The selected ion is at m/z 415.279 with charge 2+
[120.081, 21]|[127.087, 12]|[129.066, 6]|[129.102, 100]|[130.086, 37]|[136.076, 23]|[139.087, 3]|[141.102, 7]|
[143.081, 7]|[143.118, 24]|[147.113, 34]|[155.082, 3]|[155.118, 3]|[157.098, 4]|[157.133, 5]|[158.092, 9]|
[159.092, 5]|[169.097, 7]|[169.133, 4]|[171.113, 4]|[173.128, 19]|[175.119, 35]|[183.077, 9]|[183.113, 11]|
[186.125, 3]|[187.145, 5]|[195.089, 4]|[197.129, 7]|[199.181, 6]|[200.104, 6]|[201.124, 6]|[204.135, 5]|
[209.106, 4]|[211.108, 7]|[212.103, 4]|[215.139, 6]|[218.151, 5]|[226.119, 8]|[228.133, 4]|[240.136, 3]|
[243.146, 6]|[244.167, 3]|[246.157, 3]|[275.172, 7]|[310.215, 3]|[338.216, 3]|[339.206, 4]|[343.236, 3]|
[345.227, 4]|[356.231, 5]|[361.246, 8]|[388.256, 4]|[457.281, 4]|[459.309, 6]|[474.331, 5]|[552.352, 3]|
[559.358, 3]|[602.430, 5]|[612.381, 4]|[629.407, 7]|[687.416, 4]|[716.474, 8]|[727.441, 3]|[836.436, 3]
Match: LNKLTIK [98%]
Modified residues: none
Chemical formula: C38H72N10O10
Calculated monoisotopic mass: 828.5433 Da
Stretches of unproven order: T5-I6
Labelled peaks:
[120.081, 21] "unassigned"|[127.087, 12] "unassigned"|[129.066, 6] "unassigned"|[129.102, 100] "y1-H2O"|[130.086, 37] "y1-NH3"|[136.076, 23] "unassigned"|[139.087, 3] "unassigned"|[141.102, 7] "unassigned"|
[143.081, 7] "unassigned"|[143.118, 24] "unassigned"|[147.113, 34] "y1"|[155.082, 3] "unassigned"|[155.118, 3] "unassigned"|[157.098, 4] "unassigned"|[157.133, 5] "unassigned"|[158.092, 9] "unassigned"|
[159.092, 5] "unassigned"|[169.097, 7] "unassigned"|[169.133, 4] "unassigned"|[171.113, 4] "unassigned"|[173.128, 19] "unassigned"|[175.119, 35] "unassigned"|[183.077, 9] "unassigned"|[183.113, 11] "unassigned"|
[186.125, 3] "unassigned"|[187.145, 5] "unassigned"|[195.089, 4] "unassigned"|[197.129, 7] "unassigned"|[199.181, 6] "unassigned"|[200.104, 6] "unassigned"|[201.124, 6] "unassigned"|[204.135, 5] "unassigned"|
[209.106, 4] "unassigned"|[211.108, 7] "b2-NH3"|[212.103, 4] "unassigned"|[215.139, 6] "unassigned"|[218.151, 5] "unassigned"|[226.119, 8] "unassigned"|[228.133, 4] "b2"|[240.136, 3] "unassigned"|
[243.146, 6] "unassigned"|[244.167, 3] "unassigned"|[246.157, 3] "unassigned"|[275.172, 7] "unassigned"|[310.215, 3] "unassigned"|[338.216, 3] "b3-H2O"|[339.206, 4] "b3-NH3"|[343.236, 3] "y3-H2O"|
[345.227, 4] "unassigned"|[356.231, 5] "b3"|[361.246, 8] "y3"|[388.256, 4] "unassigned"|[457.281, 4] "internal NKLT"|[459.309, 6] "unassigned"|[474.331, 5] "y4"|[552.352, 3] "b5-H2O"|
[559.358, 3] "unassigned"|[602.430, 5] "y5"|[612.381, 4] "unassigned"|[629.407, 7] "unassigned"|[687.416, 4] "unassigned"|[716.474, 8] "y6"|[727.441, 3] "unassigned"|[836.436, 3] "unassigned"

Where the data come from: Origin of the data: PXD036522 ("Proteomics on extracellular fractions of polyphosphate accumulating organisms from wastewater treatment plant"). An enrichment culture of polyphosphate accumulating organisms (dominated by Ca. Accumulibacter and Dechloromonas) was grown in an anaerobic-aerobic sequencing batch reactor simulating enhanced biological phosphate removal. The carbon source was switched to uniformly 13C-labelled acetate for 32 cycles (8 days), and biomass was sampled at the end of aerobic phases to follow 13C incorporation into extracellular polymeric substance proteins and estimate protein turnover. Experimental condition: organism: polyphosphate accumulating organism enrichment (Ca. Accumulibacter, Dechloromonas); material: extracellular polymeric substances of enrichment biomass; treatment: 13C-acetate labelling; medium: mineral medium with acetate and yeast extract; setting: anaerobic-aerobic sequencing batch reactor, end of aerobic phase; extract: alkaline EPS extraction (0.1 M NaOH, 80 °C). The peptides come from proteins digested with trypsin. The spectra come from Q Exactive, and fragmentation was by HCD.